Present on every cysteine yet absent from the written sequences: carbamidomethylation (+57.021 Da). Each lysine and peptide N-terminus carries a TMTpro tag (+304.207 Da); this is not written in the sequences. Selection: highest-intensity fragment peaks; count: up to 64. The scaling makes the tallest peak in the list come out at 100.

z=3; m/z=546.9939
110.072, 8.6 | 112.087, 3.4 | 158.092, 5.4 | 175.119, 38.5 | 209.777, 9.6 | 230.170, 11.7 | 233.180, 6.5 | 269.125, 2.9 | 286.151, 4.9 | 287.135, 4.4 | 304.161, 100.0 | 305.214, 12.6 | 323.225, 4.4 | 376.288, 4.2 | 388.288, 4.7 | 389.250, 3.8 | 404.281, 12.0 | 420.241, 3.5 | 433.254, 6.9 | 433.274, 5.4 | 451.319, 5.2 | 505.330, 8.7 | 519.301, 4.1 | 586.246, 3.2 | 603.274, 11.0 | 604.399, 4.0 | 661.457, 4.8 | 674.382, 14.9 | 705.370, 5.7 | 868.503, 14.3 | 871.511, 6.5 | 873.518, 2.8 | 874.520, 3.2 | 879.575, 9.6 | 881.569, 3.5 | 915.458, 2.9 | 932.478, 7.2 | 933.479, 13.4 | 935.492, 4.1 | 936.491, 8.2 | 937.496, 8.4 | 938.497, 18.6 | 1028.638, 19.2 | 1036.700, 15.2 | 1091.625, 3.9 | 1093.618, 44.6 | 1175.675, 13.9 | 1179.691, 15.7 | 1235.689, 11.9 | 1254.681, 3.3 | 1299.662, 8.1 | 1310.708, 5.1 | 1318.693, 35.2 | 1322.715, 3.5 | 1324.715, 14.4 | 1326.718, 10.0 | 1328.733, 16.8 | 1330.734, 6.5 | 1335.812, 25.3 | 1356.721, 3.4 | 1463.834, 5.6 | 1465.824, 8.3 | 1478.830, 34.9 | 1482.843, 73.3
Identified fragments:
- 175.119: y1 +R
- 304.161: y2 +E
- 603.274: y5 +PSD
- 1235.689: y8 +TVK
- 404.281: b1 +V
- 505.330: b2 +T
- 604.399: b3 +V
- 1036.700: b4 +K
- 1335.812: b7 +PSD
- 158.092: y1-NH3
- 286.151: y2-H2O
- 287.135: y2-NH3
- 586.246: y5-NH3
- 376.288: a1
- 112.087: imm. R-NH3
- 305.214: tag ion
Leading candidate: VTVKPSDER
Estimated confidence: 99%
Could also be: none found
Formula: C59[13C]14H125N15[15N]4O22
Calculated mass: 1637.9598 Da
Error: +0.1 ppm
Bond coverage: 6 of 8
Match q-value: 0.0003
Precursor neutral mass: 1637.960 Da

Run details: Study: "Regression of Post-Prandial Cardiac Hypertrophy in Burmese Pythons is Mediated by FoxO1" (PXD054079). Organism(s): Python bivittatus. Enzyme: trypsin. MS/MS acquired on Q Exactive HF-X. Peaks come from MaxQuant's processed lists, in which most multiply charged fragments are given as 1+.